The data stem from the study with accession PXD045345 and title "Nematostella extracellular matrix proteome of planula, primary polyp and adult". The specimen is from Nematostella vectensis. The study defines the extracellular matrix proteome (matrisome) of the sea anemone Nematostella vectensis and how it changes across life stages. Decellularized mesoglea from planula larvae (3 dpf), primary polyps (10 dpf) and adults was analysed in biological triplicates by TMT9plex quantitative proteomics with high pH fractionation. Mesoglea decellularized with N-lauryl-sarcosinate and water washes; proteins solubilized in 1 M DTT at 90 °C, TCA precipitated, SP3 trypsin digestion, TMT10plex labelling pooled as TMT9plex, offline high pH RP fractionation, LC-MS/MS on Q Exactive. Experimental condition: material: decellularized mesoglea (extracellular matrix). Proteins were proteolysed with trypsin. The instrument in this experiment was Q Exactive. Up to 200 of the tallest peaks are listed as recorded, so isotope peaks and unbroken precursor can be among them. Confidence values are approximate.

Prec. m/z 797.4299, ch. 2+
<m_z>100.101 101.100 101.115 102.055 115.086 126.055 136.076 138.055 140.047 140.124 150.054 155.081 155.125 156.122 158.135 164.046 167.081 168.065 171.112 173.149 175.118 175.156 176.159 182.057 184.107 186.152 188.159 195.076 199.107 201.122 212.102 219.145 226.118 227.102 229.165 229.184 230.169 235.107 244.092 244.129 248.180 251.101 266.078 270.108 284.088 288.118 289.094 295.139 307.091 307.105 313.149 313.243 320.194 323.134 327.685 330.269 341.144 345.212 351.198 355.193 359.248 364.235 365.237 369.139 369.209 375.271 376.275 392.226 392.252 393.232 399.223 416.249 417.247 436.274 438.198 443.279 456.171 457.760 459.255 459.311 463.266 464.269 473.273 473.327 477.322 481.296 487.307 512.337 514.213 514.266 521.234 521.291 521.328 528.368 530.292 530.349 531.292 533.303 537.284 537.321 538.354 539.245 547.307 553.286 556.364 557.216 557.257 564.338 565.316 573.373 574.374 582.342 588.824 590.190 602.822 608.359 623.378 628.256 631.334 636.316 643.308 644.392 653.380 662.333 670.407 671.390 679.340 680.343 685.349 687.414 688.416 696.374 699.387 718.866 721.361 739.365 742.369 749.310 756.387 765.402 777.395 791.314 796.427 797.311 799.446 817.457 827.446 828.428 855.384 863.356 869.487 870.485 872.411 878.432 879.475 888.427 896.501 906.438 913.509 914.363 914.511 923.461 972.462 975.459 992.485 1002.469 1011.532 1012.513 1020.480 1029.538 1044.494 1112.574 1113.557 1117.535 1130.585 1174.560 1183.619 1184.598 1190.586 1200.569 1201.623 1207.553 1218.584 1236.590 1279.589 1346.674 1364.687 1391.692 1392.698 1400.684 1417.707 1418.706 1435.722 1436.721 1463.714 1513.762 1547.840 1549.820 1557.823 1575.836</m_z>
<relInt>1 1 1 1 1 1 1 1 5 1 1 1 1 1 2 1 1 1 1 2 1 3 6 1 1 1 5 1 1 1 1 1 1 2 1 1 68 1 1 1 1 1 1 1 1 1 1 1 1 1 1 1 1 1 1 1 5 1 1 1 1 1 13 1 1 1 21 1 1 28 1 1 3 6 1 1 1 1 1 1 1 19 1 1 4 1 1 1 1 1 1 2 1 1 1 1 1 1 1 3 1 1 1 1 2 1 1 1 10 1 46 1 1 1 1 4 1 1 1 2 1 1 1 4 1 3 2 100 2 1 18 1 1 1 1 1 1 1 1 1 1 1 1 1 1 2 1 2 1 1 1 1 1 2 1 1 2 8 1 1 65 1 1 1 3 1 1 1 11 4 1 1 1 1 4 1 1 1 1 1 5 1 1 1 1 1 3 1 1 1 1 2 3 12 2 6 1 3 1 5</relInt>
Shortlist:
1) (tmt)-YATDPENPTK(tmt) (prob. 0.99)
Modified residues: a TMT 6/10/11-plex tag on the N-terminus and a TMT 6/10/11-plex tag on K10 | Formula: C65[13C]8H114N14[15N]2O23 | Precursor error: +0.0 ppm | Bond coverage: 9 of 9 | Protein: Large ribosomal subunit protein uL22 (NEMVEDRAFT_v1g162224, A7RSF0) | Protein positions: 4-13
Assigned peaks: 680.343: b4; 230.169: tag ion; 914.511: y6; 574.374: y3; 393.232: b1; 376.275: y1; 464.269: b2; 688.416: y4; 365.237: a1; 1020.480: b7; 565.316: b3; 906.438: b6; 436.274: a2; 1201.623: y9; 341.144: int. PEN; 662.333: b4-H2O; 1029.538: y7; 1130.585: y8; 477.322: y2; 671.390: y4-NH3; 537.321: a3; 992.485: a7; 817.457: y5; 556.364: y3-H2O; 896.501: y6-H2O; 227.102: int. PE; 1218.584: b9; 459.311: y2-H2O; 199.107: int. PT; 777.395: b5; 547.307: b3-H2O; 670.407: y4-H2O; 313.149: int. NPT; 212.102: int. NP; 799.446: y5-H2O; 457.760: y6^2; 456.171: int. DPEN; 438.198: int. PENP; 171.112: int. PT-CO; 888.427: b6-H2O; 1117.535: b8; 1012.513: y7-NH3; 359.248: y1-NH3; 1011.532: y7-H2O; 1002.469: b7-H2O; 539.245: int. PENPT; 1112.574: y8-H2O; 323.134: int. PEN-H2O; 270.108: int. ATD-H2O; 1190.586: a9; 136.076: Y immonium; 1183.619: y9-H2O; 1200.569: b9-H2O; 184.107: int. NP-CO; 244.092: int. EN; 102.055: E immonium; 1184.598: y9-NH3; 288.118: int. ATD; 1113.557: y8-NH3; 295.139: int. NPT-H2O